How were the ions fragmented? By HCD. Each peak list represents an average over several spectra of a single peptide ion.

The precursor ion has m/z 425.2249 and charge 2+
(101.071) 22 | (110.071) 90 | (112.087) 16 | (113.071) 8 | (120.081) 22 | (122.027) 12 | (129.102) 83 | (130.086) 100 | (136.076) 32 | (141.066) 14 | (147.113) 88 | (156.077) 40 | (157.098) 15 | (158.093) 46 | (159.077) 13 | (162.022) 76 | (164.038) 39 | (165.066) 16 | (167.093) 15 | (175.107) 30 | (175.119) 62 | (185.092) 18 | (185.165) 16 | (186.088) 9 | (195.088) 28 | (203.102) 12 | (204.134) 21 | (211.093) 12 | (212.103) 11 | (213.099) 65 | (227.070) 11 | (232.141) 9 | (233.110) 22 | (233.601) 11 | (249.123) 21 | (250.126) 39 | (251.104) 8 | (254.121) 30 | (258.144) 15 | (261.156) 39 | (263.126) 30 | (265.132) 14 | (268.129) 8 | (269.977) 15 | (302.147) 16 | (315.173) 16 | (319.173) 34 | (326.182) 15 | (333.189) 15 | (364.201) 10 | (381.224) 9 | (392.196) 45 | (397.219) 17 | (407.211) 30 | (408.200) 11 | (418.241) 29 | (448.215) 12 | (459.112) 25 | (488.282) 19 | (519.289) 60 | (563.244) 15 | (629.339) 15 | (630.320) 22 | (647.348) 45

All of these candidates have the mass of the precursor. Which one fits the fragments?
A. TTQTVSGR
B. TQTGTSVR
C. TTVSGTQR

A

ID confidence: 0.99
Annotated peaks:
* 101.071 = imm Q
* 112.087 = imm R-NH3
* 158.093 = y(1)-NH3
* 175.107 = a(2)
* 175.119 = y(1)
* 185.092 = b(2)-H2O
* 203.102 = b(2)
* 232.141 = y(2)
* 302.147 = y(3)-NH3
* 315.173 = y(6)-H2O(2+)
* 319.173 = y(3)
* 418.241 = y(4)
* 519.289 = y(5)
* 629.339 = y(6)-H2O
* 630.320 = y(6)-NH3
* 647.348 = y(6)